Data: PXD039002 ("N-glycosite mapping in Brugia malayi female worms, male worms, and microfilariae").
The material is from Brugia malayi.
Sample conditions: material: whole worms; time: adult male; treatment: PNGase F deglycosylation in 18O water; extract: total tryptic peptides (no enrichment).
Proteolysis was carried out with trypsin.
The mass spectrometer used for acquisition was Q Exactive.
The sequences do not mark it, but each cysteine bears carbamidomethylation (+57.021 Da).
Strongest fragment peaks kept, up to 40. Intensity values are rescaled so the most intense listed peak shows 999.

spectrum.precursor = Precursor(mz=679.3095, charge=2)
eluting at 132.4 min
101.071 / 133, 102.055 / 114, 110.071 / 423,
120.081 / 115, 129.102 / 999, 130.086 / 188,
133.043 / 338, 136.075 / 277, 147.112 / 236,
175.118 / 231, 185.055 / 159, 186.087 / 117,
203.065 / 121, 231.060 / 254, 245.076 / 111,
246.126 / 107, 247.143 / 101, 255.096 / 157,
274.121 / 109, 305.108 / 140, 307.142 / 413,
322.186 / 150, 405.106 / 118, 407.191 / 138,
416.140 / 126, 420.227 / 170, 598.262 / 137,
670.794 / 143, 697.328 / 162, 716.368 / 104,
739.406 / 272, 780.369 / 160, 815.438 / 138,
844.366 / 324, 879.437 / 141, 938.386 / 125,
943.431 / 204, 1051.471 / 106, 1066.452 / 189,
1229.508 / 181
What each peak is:
147.112,y1
307.142,y2
420.227,y3
1066.452,y8
1229.508,y9
407.191,b3
938.386,b7
1051.471,b8
129.102,y1-H2O
130.086,y1-NH3
670.794,precursor-NH3 2+
405.106,internal DEC
102.055,E immonium
133.043,C(cam) immonium
136.075,Y immonium
Possible peptides:
1. KYDECIELCK	0.99
PTMs: only the fixed ones; Molecular formula: C57H92N14O20S2; Calculated monoisotopic mass: 1356.6054 Da; Precursor mass error: -0.7 ppm; Bonds covered: 6 of 9; Protein match: Stress-induced-phosphoprotein 1 (bma-sti-1, A0A0J9Y4X1); Location: 53-62; Taxon: Brugia malayi; Measured neutral mass: 1356.604 Da; Order taken from the database: E4-E7
Likely also present: DDGQVM(ox)VM(ox)EFR (2+), giving y1 175.118, b2 231.060, y2 322.186, b4 416.140, y4 598.262, y5 697.328, y6 844.366, y7 943.431